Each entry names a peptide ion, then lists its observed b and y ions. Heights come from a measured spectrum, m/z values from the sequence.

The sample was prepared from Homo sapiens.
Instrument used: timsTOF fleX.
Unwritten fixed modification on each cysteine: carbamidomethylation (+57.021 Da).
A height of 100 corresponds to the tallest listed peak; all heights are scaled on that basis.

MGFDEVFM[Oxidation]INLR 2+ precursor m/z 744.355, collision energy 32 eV
336.138 (42) [b3]
402.246 (100) [y3]
451.165 (56) [b4]
515.330 (61) [y4]
580.207 (23) [b5]
662.365 (44) [y5]
679.276 (39) [b6]
809.434 (75) [y6]
908.502 (68) [y7]
973.379 (58) [b8]
1037.545 (55) [y8]
1086.464 (45) [b9]
1152.572 (43) [y9]

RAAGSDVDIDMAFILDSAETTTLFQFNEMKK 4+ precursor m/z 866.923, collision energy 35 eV
329.169 (63) [b7^2]
406.248 (81) [y3]
500.738 (28) [b10^2]
558.263 (96) [b6]
566.259 (83) [b11^2]
601.777 (64) [b12^2]
643.334 (71) [y10^2]
649.334 (62) [y5]
657.331 (45) [b7]
675.311 (89) [b13^2]
731.853 (57) [b14^2]
744.382 (73) [y12^2]
772.358 (66) [b8]
796.402 (33) [y6]
844.422 (69) [y14^2]
845.909 (46) [b16^2]
885.442 (45) [b9]
887.938 (73) [y15^2]
945.451 (100) [y16^2]
989.465 (24) [b19^2]
1000.469 (76) [b10]
1001.993 (61) [y17^2]
1058.535 (64) [y18^2]
1071.529 (47) [y8]
1131.510 (41) [b11]
1132.069 (100) [y19^2]
1167.588 (60) [y20^2]
1184.613 (11) [y9]
1197.578 (41) [b23^2]
1202.547 (87) [b12]
1233.108 (50) [y21^2]
1285.661 (24) [y10]
1290.622 (45) [y22^2]
1349.615 (69) [b13]
1511.725 (21) [y26^2]

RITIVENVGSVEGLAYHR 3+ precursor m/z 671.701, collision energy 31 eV
312.178 (47) [y2]
356.721 (53) [b6^2]
463.277 (38) [b8^2]
472.751 (51) [y8^2]
475.241 (36) [y3]
484.324 (19) [b4]
491.788 (37) [b9^2]
516.267 (50) [y9^2]
535.304 (38) [b10^2]
544.778 (16) [y10^2]
546.278 (32) [y4]
583.393 (5) [b5]
594.312 (34) [y11^2]
651.333 (36) [y12^2]
659.362 (32) [y5]
677.870 (11) [b13^2]
712.435 (22) [b6]
716.384 (100) [y6]
769.930 (31) [b15^2]
826.478 (97) [b7]
845.426 (35) [y7]
919.992 (38) [b17^2]
925.547 (30) [b8]
928.997 (14) [y17^2]
944.495 (22) [y8]
982.568 (15) [b9]
1031.527 (5) [y9]
1069.600 (13) [b10]
1088.548 (41) [y10]

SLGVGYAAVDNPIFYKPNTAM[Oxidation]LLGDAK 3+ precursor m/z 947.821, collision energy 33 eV
357.213 (25) [b4]
390.198 (52) [y4]
414.235 (60) [b5]
577.298 (54) [b6]
616.366 (75) [y6]
637.842 (100) [y12^2]
648.335 (88) [b7]
719.372 (31) [b8]
719.374 (56) [y13^2]
763.402 (55) [y7]
818.441 (61) [b9]
849.450 (61) [y15^2]
933.468 (73) [b10]
954.998 (61) [y17^2]
1004.512 (63) [b19^2]
1012.512 (49) [y18^2]
1062.046 (79) [y19^2]
1097.564 (56) [y20^2]
1133.083 (55) [y21^2]
1146.582 (47) [y11]
1214.615 (38) [y22^2]
1243.125 (49) [y23^2]
1321.170 (49) [y25^2]

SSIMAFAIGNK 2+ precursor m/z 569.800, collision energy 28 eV
288.155 (18) [b3]
419.196 (25) [b4]
431.261 (34) [y4]
490.233 (38) [b5]
502.298 (53) [y5]
637.301 (19) [b6]
649.367 (46) [y6]
708.339 (7) [b7]
720.404 (85) [y7]
821.423 (14) [b8]
851.444 (100) [y8]
878.444 (8) [b9]
964.528 (28) [y9]
1051.560 (7) [y10]